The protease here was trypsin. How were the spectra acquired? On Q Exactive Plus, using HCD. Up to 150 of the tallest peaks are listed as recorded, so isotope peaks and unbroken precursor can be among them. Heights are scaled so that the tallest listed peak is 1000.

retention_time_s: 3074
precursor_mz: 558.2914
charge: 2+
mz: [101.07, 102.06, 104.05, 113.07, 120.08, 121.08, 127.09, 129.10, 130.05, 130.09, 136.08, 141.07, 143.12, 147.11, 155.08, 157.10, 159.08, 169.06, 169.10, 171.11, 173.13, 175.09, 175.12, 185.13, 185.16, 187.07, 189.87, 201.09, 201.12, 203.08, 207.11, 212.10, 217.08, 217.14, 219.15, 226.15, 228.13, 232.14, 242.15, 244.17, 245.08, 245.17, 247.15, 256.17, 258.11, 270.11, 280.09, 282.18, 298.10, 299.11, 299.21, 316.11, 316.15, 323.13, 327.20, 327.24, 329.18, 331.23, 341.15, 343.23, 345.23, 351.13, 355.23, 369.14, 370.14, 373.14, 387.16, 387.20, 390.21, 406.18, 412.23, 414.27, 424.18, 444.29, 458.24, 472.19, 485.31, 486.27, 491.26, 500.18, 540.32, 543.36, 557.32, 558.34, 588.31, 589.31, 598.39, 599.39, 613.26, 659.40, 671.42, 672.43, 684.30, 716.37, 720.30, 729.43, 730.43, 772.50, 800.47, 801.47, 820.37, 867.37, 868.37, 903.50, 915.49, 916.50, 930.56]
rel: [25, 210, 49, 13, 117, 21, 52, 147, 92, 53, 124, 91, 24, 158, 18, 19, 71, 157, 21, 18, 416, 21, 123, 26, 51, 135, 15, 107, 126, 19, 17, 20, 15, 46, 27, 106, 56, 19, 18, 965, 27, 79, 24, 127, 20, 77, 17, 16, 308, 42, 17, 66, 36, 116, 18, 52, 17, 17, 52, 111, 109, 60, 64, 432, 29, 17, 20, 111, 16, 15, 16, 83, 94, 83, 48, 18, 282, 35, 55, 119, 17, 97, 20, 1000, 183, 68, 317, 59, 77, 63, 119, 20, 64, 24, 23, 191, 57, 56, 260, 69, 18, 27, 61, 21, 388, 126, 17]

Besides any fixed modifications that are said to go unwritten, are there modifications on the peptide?
No modifications to list.

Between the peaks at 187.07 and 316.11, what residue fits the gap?
The step is 129.04; glutamate (E) has residue mass 129.04 and matches it.

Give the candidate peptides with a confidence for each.
EGEAMLAAVPK
Confidence: almost certain, 99%

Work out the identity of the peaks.
244.17 = y(2); 369.14 = b(4)-18; 598.39 = y(6); 298.10 = b(3)-18; 485.31 = y(5); 800.47 = y(8); 102.06 = a(1); 729.43 = y(7); 147.11 = y(1); 169.06 = b(2)-18; 129.10 = y(1)-18; 187.07 = b(2); 256.17 = int LAA; 500.18 = b(5)-18; 343.23 = y(3); 387.20 = int AMLA; 201.09 = int EA; 226.15 = y(2)-18; 414.27 = y(4); 245.17 = y(2) M+1; 613.26 = b(6)-18; 159.08 = a(2); 801.47 = y(8) M+1; 316.11 = b(3); 355.23 = int LAAV; 684.30 = b(7)-18; 599.39 = y(6) M+1; 730.43 = y(7) M+1; 130.09 = y(1)-17; 104.05 = imm M; 299.11 = b(3)-18 M+1; 370.14 = b(4)-18 M+1; 185.13 = int LA; 143.12 = int AV-28; 175.09 = int AM-28; 258.11 = int GEA; 203.08 = int AM; 242.15 = int AAV; 171.11 = int AV

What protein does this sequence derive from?
Ribosomal RNA large subunit methyltransferase H (rlmH, Q9KTF1), residues 56 to 66.

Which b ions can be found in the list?
b2 and b3.

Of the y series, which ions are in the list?
y1, y2, y3, y4, y5, y6, y7 and y8.